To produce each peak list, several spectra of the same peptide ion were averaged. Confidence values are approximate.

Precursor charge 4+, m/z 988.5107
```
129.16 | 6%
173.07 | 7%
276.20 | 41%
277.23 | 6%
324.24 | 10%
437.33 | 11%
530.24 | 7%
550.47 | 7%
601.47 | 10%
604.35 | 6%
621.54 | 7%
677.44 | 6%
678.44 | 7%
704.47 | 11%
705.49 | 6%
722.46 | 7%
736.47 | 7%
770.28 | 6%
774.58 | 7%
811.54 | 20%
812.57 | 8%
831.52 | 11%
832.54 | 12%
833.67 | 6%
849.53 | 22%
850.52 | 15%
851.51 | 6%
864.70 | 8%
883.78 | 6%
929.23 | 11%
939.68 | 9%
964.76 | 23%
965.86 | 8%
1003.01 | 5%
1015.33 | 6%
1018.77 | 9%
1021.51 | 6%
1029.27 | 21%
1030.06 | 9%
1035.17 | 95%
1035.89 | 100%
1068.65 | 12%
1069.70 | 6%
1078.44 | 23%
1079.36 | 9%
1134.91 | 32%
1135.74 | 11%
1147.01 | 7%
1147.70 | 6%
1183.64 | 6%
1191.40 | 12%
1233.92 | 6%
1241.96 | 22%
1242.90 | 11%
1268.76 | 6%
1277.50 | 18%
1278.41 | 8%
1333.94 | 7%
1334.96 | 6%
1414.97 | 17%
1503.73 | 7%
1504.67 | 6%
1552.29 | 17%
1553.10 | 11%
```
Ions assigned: 276.20 = y2; 601.47 = y5; 811.54 = y7; 939.68 = y8; 1068.65 = y9; 1183.64 = y10; 864.70 = y14^2+; 929.23 = y15^2+; 964.76 = y16^2+; 1078.44 = y18^2+; 1134.91 = y19^2+; 1191.40 = y20^2+; 1241.96 = y21^2+; 1277.50 = y22^2+; 1333.94 = y23^2+; 1552.29 = y27^2+; 1035.17 = y27^3+; 173.07 = b2; 736.47 = b7; 849.53 = b8; 604.35 = b6-H2O; 831.52 = b8-H2O; 832.54 = b8-NH3; 1029.27 = y27-H2O^3+ or y27-NH3^3+; 812.57 = y7 iso1; 833.67 = b8-NH3 iso1; 1069.70 = y9 iso1
Suggested sequence: TAFSSQNIPPEILATLLNLAEFMEHDEKPLPIDTR (confidence 0.99)
Modifications: none; Chemical formula: C177H280N44O56S; Residues the ladder does not order: T1-A2, F3-N7, P9-I12, N18-L19, F22-H25, P29-L30, P31-D33, T34-R35

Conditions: Material from Zea mays was analysed. The experiment used HCD for fragmentation. Fragment m/z values are accurate only to about 0.5.